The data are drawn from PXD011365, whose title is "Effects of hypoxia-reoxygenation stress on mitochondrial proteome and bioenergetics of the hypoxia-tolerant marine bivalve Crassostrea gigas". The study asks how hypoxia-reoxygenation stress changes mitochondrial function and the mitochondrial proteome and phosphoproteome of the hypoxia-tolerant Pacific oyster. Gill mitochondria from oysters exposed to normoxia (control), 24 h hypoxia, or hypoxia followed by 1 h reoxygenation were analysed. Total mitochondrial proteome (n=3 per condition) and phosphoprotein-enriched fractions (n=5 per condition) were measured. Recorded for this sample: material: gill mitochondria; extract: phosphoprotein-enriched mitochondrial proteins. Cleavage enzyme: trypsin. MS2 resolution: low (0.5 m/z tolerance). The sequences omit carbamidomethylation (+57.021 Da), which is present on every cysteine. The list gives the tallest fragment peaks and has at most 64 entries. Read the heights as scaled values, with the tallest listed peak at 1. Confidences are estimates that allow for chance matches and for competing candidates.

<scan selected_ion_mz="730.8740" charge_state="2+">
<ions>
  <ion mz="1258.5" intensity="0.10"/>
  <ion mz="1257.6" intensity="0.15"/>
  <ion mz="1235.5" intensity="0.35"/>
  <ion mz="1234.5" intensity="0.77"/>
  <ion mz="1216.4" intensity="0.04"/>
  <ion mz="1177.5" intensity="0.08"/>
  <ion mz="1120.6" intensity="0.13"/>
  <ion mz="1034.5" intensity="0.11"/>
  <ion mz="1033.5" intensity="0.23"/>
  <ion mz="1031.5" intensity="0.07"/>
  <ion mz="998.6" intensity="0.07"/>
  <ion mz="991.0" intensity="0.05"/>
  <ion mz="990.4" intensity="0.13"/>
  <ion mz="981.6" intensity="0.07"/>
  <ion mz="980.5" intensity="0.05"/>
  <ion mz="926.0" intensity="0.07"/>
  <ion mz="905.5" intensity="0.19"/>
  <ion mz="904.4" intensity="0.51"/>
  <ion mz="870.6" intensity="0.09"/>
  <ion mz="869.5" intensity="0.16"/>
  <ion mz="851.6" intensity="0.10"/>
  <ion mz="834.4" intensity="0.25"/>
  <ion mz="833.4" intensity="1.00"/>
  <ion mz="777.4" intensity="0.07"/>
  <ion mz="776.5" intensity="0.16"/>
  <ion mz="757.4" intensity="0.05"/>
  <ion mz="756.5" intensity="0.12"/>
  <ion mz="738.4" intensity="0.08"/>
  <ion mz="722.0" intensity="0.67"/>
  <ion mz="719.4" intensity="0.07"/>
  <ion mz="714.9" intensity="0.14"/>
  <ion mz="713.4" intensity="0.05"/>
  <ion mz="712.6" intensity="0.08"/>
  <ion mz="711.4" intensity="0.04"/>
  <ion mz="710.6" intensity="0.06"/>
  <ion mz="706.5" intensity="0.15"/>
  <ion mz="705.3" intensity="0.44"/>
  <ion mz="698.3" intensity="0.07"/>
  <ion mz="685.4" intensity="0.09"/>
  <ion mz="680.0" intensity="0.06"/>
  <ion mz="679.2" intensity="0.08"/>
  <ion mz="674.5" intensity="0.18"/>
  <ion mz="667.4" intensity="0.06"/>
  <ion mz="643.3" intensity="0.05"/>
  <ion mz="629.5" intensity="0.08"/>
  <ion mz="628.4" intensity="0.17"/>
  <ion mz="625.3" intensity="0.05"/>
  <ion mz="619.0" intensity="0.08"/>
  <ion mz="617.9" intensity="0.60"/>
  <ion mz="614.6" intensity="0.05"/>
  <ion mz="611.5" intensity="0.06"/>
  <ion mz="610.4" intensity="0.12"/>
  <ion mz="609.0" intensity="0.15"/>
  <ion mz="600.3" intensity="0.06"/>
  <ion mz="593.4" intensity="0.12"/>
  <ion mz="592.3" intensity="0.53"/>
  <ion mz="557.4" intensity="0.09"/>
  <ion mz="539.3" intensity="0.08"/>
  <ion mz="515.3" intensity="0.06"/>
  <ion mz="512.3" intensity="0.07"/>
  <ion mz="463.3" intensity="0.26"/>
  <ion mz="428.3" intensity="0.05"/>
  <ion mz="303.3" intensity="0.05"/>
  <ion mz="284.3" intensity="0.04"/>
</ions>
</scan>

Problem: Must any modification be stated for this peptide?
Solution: No modification to report.

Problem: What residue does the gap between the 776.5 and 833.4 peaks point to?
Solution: The gap is 56.9, which matches glycine (G), residue mass 57.0.

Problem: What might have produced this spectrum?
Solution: LIGGSEAGAIECVGK - firm

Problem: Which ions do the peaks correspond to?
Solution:
m/z 833.4: y8
m/z 1234.5: y13
m/z 722.0: parent-18^2
m/z 617.9: y13^2
m/z 592.3: y5
m/z 904.4: y9
m/z 705.3: y6
m/z 1235.5: y13 iso1
m/z 463.3: y4
m/z 834.4: y8 iso1
m/z 1033.5: y10
m/z 905.5: y9 iso1
m/z 674.5: y14^2
m/z 628.4: b7
m/z 869.5: b10
m/z 776.5: y7
m/z 706.5: y6 iso1
m/z 1257.6: b13
m/z 609.0: y13-18^2
m/z 1120.6: y11
m/z 593.4: y5 iso1
m/z 610.4: b7-18
m/z 756.5: b9
m/z 1034.5: y10 iso1
m/z 1258.5: b13 iso1
m/z 870.6: b10 iso1
m/z 685.4: b8
m/z 557.4: b6
m/z 738.4: b9-18
m/z 539.3: b6-18
m/z 629.5: b7 iso1
m/z 1177.5: y12
m/z 998.6: b11
m/z 777.4: y7 iso1
m/z 600.3: a7
m/z 667.4: b8-18
m/z 611.5: b7-18 iso1
m/z 757.4: b9 iso1
m/z 303.3: y3
m/z 980.5: b11-18
m/z 428.3: b5
m/z 284.3: b3

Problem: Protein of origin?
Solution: Flotillin-2 (CGI_10024320, K1QGA2), residues 349 to 363; number of other genes with the same peptide: 3.

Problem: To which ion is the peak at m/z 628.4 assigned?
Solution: The peak at m/z 628.4 belongs to b7, i.e. the first 7 residues (LIGGSEA), charge 1+.

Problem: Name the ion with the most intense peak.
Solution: m/z: 833.4 | Ion: y8 | Description: the last 8 residues (GAIECVGK), charge 1+

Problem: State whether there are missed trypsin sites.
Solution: No, none.